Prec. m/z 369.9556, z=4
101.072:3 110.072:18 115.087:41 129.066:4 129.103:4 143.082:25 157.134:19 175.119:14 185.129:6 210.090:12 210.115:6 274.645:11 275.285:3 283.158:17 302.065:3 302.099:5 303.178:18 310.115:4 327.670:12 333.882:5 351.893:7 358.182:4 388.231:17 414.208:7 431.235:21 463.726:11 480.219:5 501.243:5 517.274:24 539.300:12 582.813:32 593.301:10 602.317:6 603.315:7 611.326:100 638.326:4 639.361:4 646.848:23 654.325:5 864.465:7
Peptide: IAAGSGRPIHEVNR
ID confidence: almost certain
Close rivals: nothing close
Modifications: none
Molecular formula: C62H105N23O19
Backbone bonds with an ion: 9 of 13
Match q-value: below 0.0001
Protein: Signal recognition particle protein (ffh, A0A3Q8CKH7)
Organism: Liquorilactobacillus hordei
Residues the ladder does not order: I1-A2, G6-R7, P8-I9, V12-N13
Explained peaks: {"175.119": "y_1", "388.231": "y_3", "517.274": "y_4", "654.325": "y_5", "327.670": "y_5++", "864.465": "y_7", "539.300": "y_9++", "582.813": "y_10++", "611.326": "y_11++", "646.848": "y_12++", "185.129": "b_2", "602.317": "y_11-H2O++", "638.326": "y_12-NH3++", "157.134": "a_2", "101.072": "internal AG-CO", "115.087": "internal AA-CO", "129.066": "internal AG", "143.082": "internal AA", "358.182": "internal GSGR", "480.219": "internal HEVN", "110.072": "Imm-H"}

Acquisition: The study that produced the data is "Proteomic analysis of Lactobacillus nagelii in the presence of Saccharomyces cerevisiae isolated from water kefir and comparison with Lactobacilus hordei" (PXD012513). Experimental condition: organism: Liquorilactobacillus hordei; strain: TMW 1.1822; material: whole culture cells; treatment: none (single culture); time: 10 hour; medium: water kefir medium. Protein cleavage by trypsin. Acquired on Q Exactive HF with HCD.